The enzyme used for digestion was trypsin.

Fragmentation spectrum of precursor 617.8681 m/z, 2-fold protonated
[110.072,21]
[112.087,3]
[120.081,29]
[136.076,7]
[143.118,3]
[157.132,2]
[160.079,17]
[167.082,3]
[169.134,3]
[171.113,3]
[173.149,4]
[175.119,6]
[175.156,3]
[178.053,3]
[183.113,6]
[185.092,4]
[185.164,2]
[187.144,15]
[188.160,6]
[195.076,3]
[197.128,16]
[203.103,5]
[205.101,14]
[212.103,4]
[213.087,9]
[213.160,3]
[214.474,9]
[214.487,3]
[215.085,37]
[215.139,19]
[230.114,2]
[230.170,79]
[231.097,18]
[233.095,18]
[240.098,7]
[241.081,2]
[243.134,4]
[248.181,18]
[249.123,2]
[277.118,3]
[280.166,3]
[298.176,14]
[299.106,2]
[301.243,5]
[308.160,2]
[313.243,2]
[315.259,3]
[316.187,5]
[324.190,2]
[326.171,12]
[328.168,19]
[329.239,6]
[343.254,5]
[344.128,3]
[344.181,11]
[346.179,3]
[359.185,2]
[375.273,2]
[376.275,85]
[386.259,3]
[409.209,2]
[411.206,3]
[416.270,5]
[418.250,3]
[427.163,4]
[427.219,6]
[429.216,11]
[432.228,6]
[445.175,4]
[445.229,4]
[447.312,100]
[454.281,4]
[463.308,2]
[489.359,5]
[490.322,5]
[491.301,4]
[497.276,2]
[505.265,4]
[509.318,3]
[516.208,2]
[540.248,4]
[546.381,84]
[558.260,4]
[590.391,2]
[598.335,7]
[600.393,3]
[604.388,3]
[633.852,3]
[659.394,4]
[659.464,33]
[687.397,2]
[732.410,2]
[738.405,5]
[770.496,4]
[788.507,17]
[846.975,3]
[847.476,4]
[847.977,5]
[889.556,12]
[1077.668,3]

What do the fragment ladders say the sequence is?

Neutral mass 1233.722 Da (precursor m/z 617.8681, 2+).

From the C-terminus, the y series, with water plus one proton (19.018) as its origin:
y1 376.275: +357.257 = K(+229.16)
y2 447.312: +71.037 = A
y3 546.381: +99.069 = V
y4 659.464: +113.083 = L/I
y5 788.507: +129.043 = E
y6 889.556: +101.049 = T
MH+ - last y ion: 345.17 = an open gap

Here is the b series, read from the N-terminus and starting from a proton (1.007):
b2 233.095: +232.088 = a gap that could be M + T
b3 346.179: +113.084 = L/I

These singly charged ions give only part of the sequence: {232.088}LTELVAK[TMT6plex]. Any L could be I.

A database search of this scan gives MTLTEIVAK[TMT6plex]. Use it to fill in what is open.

Gap 232.088 -> MT (232.088)
Calculated mass 1233.721 Da; observed 1233.722 Da.

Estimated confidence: 0.99
Assignments: 376.28 [y_1], 447.31 [y_2], 546.38 [y_3], 659.46 [y_4], 788.51 [y_5], 889.56 [y_6], 233.10 [b_2], 346.18 [b_3], 770.50 [y_5-H2O], 215.09 [b_2-H2O], 328.17 [b_3-H2O], 429.22 [b_4-H2O], 558.26 [b_5-H2O], 205.10 [a_2], 143.12 [internal-VA-CO], 171.11 [internal-VA], 185.16 [internal-IV-CO], 187.14 [internal-TL-CO], 197.13 [internal-TL-H2O], 203.10 [internal-TE-CO], 213.09 [internal-TE-H2O], 213.16 [internal-IV], 215.14 [internal-TL], 231.10 [internal-TE], 243.13 [internal-EI], 298.18 [internal-TLT-H2O], 316.19 [internal-TLT], 326.17 [internal-LTE-H2O], 344.18 [internal-LTE], 445.23 [internal-TLTE], 230.17 [cleaved tag]